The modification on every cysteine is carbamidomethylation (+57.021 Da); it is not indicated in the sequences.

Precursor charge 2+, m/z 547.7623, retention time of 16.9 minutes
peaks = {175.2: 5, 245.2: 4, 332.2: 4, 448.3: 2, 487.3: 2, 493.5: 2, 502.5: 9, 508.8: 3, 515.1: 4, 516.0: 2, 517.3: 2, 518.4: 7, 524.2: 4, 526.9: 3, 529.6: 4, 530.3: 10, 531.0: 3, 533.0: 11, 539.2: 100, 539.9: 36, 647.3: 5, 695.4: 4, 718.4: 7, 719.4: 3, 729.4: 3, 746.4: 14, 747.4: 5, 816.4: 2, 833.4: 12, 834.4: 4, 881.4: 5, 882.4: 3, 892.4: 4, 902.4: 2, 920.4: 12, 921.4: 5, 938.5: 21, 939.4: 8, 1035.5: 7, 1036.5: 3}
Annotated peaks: 175.2 -> y1, 245.2 -> y2-NH3, 332.2 -> y3-NH3, 448.3 -> y4, 487.3 -> b4, 539.2 -> precursor-H2O++, 647.3 -> b5, 695.4 -> y6, 718.4 -> a6, 729.4 -> b6-NH3, 746.4 -> b6, 747.4 -> b6 isotope, 816.4 -> b7-NH3, 833.4 -> b7, 834.4 -> b7 isotope, 881.4 -> y7, 882.4 -> y7 isotope, 892.4 -> a8, 902.4 -> b8-H2O, 920.4 -> b8, 938.5 -> y8, 939.4 -> y8 isotope
Shortlist:
- RGWSCVSSR [99%]
PTMs: only the fixed ones
Calculated monoisotopic mass: 1093.5087 Da
Explained intensity: 66%
Cleavages seen: 8 of 8
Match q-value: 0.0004
Precursor neutral mass: 1093.510 Da
Order taken from the database: none

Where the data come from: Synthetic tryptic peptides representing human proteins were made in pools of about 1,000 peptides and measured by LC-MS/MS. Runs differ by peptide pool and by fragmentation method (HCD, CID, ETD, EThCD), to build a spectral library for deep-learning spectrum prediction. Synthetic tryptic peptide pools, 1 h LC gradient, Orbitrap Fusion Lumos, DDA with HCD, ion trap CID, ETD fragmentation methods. The sample: run type: standard; material: synthetic tryptic peptide pool. Fragmented by CID. Fragment masses are of low resolution, good to about 0.5 m/z. Origin: chemical peptide synthesis.